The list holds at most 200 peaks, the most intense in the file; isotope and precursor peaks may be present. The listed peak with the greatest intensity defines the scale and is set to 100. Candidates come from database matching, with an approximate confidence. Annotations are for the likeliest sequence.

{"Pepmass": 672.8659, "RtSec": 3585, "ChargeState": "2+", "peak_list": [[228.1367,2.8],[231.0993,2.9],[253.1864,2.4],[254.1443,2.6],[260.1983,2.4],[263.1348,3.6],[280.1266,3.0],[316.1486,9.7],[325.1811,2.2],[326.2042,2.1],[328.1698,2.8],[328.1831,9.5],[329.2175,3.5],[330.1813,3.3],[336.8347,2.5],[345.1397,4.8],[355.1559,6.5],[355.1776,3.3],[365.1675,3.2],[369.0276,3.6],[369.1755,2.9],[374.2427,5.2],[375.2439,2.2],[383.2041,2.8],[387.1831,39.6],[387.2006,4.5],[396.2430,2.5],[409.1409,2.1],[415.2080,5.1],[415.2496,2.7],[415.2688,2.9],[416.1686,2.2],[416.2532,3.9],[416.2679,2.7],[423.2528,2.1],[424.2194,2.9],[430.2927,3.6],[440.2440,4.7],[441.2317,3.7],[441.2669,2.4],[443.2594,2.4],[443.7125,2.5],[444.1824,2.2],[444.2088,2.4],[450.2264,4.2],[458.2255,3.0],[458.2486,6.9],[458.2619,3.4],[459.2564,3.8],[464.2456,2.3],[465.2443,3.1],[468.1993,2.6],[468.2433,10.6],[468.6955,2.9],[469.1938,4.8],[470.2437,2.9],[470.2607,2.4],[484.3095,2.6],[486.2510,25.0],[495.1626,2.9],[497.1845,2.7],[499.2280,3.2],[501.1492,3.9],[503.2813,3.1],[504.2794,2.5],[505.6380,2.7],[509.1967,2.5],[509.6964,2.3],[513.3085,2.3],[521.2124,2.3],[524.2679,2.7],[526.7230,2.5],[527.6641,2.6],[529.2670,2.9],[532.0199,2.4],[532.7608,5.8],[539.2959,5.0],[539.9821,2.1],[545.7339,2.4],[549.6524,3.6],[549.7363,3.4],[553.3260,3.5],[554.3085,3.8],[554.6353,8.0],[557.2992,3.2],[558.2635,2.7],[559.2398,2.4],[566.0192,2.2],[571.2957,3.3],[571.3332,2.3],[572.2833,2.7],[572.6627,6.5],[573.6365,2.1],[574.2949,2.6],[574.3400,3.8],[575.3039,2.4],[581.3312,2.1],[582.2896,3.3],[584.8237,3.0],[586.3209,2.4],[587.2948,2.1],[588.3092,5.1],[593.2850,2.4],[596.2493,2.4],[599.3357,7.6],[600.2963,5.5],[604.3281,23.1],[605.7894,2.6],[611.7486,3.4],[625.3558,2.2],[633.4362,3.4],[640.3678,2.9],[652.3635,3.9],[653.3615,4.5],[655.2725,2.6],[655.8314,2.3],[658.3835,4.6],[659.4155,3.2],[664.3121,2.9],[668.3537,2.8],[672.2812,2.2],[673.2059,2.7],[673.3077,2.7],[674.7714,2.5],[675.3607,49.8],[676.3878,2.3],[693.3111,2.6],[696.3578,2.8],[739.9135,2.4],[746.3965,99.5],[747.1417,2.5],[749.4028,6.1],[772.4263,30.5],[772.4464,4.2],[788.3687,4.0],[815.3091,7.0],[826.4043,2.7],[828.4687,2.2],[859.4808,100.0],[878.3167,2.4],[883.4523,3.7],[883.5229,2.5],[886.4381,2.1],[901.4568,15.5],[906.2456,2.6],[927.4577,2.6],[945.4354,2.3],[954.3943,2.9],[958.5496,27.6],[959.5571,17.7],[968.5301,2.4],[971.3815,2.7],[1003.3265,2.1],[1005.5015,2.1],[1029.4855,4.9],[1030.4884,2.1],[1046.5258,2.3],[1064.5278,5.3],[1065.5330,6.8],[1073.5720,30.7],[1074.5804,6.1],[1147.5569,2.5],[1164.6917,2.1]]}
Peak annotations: 260.1983 = y2 +IK; 503.2813 = y4 +EN; 604.3281 = y5 +T; 675.3607 = y6 +A; 746.3965 = y7 +A; 859.4808 = y8 +I; 958.5496 = y9 +V; 1073.5720 = y10 +D; 387.1831 = b4; 486.2510 = b5 +V; 599.3357 = b6 +I; 586.3209 = y5-H2O; 587.2948 = y5-NH3; 584.8237 = y11-H2O++; 254.1443 = b3-H2O; 369.1755 = b4-H2O; 468.2433 = b5-H2O; 581.3312 = b6-H2O; 652.3635 = b7-H2O; 316.1486 = int(SID); 328.1831 = int(IDV); 345.1397 = int(TEN); 441.2669 = int(IDVI); 959.5571 = y9 M+1; 1074.5804 = y10 M+1
ID: ASIDVIAATENIK [99%]
Modified residues: none
Molecular formula: C58H101N15O21
Calculated monoisotopic mass: 1343.7296 Da
Mass error: -9.2 ppm
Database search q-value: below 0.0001
Protein: Integrin alpha-6 (ITGA6, E1BFQ6)
Residues: 1016-1028
Taxon: Bos taurus

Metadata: Sample from Bos taurus. Experimental condition: strain: Holstein (donor dams); material: pooled embryos; setting: developed in vivo; time: blastocyst. Peptides were produced with trypsin as the protease. Instrument for these spectra: timsTOF Pro.